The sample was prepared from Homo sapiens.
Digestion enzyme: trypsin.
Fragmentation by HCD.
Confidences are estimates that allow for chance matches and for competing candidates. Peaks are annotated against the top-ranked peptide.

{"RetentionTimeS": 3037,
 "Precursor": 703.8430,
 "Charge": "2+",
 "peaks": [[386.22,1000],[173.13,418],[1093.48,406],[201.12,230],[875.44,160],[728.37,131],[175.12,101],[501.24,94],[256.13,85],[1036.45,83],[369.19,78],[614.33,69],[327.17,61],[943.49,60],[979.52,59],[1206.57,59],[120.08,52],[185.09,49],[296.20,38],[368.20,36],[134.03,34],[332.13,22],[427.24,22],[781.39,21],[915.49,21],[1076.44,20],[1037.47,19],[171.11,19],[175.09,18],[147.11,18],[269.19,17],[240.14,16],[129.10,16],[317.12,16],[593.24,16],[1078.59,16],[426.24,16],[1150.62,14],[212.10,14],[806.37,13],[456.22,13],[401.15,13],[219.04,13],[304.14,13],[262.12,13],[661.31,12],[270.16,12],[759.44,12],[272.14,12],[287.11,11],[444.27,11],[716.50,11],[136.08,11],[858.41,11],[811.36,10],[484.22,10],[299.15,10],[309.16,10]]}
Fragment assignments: 175.12: y1, 386.22: y3, 501.24: y4, 614.33: y5, 1036.45: y8, 1093.48: y9, 1206.57: y10, 201.12: b2, 272.14: y2-NH3, 368.20: y3-H2O, 369.19: y3-NH3, 484.22: y4-NH3, 858.41: y7-H2O, 1076.44: y9-NH3, 296.20: b3-H2O, 173.13: a2, 171.11: internal-IG, 212.10: internal-PN, 120.08: F immonium
Peptide: SLIGC[Carbamidomethyl]FN[Deamidated]LDPNR (secure)
Elemental formula: C60H95N17O20S; Theoretical neutral mass: 1405.6660 Da; Error: +3.9 ppm; Matched intensity: 71%; Bonds covered: 7 of 11; Protein match: THO complex subunit 2 (THOC2, Q8NI27); Species: Homo sapiens; Neutral mass: 1405.671 Da